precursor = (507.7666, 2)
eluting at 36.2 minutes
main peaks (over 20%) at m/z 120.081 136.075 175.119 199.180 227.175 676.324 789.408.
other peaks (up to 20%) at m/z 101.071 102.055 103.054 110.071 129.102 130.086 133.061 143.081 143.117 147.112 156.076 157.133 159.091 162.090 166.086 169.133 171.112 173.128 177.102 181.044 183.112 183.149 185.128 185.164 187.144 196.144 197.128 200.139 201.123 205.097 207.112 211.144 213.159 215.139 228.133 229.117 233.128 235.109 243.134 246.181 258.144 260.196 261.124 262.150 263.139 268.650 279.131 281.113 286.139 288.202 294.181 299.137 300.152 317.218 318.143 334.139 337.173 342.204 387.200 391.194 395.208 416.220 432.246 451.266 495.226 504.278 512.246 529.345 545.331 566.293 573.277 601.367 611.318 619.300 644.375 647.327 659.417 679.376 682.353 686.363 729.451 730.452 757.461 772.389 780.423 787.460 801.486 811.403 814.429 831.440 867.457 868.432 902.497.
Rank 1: FSTLDYLR
Est. probability: 0.95
Alternative assignments: nothing close
Molecular formula: C47H71N11O14
Matched intensity: 26%
Bonds covered: 7 of 7
Residues the ladder does not order: none
Identified fragments:
imm F: 120.081
imm Y: 136.075
y1: 175.119
a2: 207.112
b2: 235.109
y2: 288.202
b3-H2O: 318.143
y3: 451.266
y4: 566.293
y5: 679.376
y6: 780.423
y7: 867.457

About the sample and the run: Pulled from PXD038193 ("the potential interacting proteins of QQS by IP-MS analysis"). Organism: Arabidopsis thaliana. Recorded for this sample: material: anthers; time: flower stage 12-15; genotype: QQS overexpression (35S:QQS-Flag); extract: anti-FLAG immunoprecipitation. The peptides result from digestion with trypsin. Note that the data were acquired on LTQ with HCD fragmentation.